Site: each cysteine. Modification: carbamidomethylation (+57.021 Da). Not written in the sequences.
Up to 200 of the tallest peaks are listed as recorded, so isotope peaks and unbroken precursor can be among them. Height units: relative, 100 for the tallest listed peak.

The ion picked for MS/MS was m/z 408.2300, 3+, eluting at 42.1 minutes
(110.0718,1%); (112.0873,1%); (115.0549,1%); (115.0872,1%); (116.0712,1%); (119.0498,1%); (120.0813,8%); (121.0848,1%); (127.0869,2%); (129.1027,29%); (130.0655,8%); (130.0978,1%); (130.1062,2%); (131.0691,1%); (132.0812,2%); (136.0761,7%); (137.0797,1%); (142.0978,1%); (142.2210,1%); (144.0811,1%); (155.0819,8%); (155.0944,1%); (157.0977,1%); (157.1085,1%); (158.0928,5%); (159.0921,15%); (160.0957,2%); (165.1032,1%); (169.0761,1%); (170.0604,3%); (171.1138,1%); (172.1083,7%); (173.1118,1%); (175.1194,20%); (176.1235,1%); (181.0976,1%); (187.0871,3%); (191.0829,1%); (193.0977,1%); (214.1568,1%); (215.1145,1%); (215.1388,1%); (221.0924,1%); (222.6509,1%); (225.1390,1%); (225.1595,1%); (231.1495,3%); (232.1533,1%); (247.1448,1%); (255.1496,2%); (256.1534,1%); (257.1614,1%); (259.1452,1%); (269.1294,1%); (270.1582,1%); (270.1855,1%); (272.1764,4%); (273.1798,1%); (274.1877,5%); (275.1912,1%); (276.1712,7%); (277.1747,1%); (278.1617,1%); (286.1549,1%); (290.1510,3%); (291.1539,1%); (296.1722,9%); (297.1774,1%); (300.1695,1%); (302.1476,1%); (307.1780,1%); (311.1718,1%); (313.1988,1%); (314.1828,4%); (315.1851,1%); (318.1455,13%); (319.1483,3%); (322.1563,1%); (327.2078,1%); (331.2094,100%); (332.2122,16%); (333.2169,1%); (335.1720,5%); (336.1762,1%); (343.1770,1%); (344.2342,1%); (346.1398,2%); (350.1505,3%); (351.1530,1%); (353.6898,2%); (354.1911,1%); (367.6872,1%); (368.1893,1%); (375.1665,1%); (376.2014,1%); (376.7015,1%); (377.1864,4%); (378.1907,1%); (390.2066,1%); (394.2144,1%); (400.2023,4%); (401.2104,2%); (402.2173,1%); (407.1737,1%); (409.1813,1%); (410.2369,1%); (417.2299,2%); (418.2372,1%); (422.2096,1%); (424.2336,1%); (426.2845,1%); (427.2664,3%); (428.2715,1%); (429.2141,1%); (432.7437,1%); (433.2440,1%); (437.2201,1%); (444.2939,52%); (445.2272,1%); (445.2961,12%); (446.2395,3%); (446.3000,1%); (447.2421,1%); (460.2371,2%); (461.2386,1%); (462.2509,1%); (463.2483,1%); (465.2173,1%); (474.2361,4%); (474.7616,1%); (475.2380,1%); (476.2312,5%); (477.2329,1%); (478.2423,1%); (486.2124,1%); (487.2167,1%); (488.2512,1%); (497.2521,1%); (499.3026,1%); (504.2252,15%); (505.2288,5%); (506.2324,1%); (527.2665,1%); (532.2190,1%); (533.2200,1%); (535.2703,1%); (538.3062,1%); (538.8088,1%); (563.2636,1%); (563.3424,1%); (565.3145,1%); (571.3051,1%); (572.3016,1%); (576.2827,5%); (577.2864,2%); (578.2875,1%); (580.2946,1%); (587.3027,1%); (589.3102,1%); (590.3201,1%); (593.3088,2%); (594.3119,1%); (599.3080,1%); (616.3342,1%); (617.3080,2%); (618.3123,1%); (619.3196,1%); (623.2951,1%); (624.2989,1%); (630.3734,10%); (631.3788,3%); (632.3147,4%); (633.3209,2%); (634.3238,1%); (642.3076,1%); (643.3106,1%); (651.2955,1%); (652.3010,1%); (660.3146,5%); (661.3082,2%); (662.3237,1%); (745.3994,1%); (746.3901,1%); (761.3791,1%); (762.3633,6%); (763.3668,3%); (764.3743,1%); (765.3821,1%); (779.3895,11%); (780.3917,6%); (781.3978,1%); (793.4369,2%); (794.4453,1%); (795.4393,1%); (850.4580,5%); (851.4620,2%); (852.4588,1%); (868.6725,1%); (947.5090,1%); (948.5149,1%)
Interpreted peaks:
mz,ion
175.1194,y(1)
274.1877,y(2)
331.2094,y(3)
444.2939,y(4)
222.6509,y(4)++
630.3734,y(5)
793.4369,y(6)
850.4580,y(7)
947.5090,y(8)
538.3062,y(9)++
276.1712,b(2)
593.3088,b(5)
779.3895,b(6)
157.1085,y(1)-H2O
158.0928,y(1)-NH3
257.1614,y(2)-NH3
313.1988,y(3)-H2O
314.1828,y(3)-NH3
426.2845,y(4)-H2O
427.2664,y(4)-NH3
307.1780,y(5)-NH3++
259.1452,b(2)-NH3
576.2827,b(5)-NH3
761.3791,b(6)-H2O
762.3633,b(6)-NH3
565.3145,a(5)
127.0869,internal PG-CO
129.1027,internal GV-CO
155.0819,internal PG
157.0977,internal GV
171.1138,internal IG
193.0977,internal GY-CO
221.0924,internal GY
272.1764,internal WI-CO
300.1695,internal WI
318.1455,internal PGY
322.1563,internal YW-CO
350.1505,internal YW
407.1737,internal GYW
446.2395,internal KPGY
504.2252,internal PGYW
617.3080,internal PGYWI
112.0873,Imm-R-NH3
120.0813,Imm-F
136.0761,Imm-Y
159.0921,Imm-W
121.0848,Imm-F isotope
130.1062,internal GV-CO isotope
137.0797,Imm-Y isotope
160.0957,Imm-W isotope
176.1235,y(1) isotope
273.1798,internal WI-CO isotope
275.1912,y(2) isotope
277.1747,b(2) isotope
315.1851,y(3)-NH3 isotope
319.1483,internal PGY isotope
332.2122,y(3) isotope
333.2169,y(3) 2nd isotope
351.1530,internal YW isotope
428.2715,y(4)-NH3 isotope
445.2961,y(4) isotope
446.3000,y(4) 2nd isotope
447.2421,internal KPGY isotope
505.2288,internal PGYW isotope
506.2324,internal PGYW 2nd isotope
538.8088,y(9)++ isotope
577.2864,b(5)-NH3 isotope
578.2875,b(5)-NH3 2nd isotope
594.3119,b(5) isotope
618.3123,internal PGYWI isotope
619.3196,internal PGYWI 2nd isotope
631.3788,y(5) isotope
763.3668,b(6)-NH3 isotope
764.3743,b(6)-NH3 2nd isotope
765.3821,b(6)-NH3 3rd isotope
780.3917,b(6) isotope
781.3978,b(6) 2nd isotope
794.4453,y(6) isotope
851.4620,y(7) isotope
852.4588,y(7) 2nd isotope
Possible sequences:
- FKPGYWIGVR (confidence 0.95)
Calculated monoisotopic mass: 1221.6659 Da
Explained intensity: 75%
Bond coverage: 9 of 9
Protein match: Tubulin-folding cofactor B (TBCB, Q99426)
Position in protein: 187-196
Neutral mass: 1221.668 Da
Residues the ladder does not order: none

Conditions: Organism of origin: Homo sapiens. The experiment used HCD for fragmentation.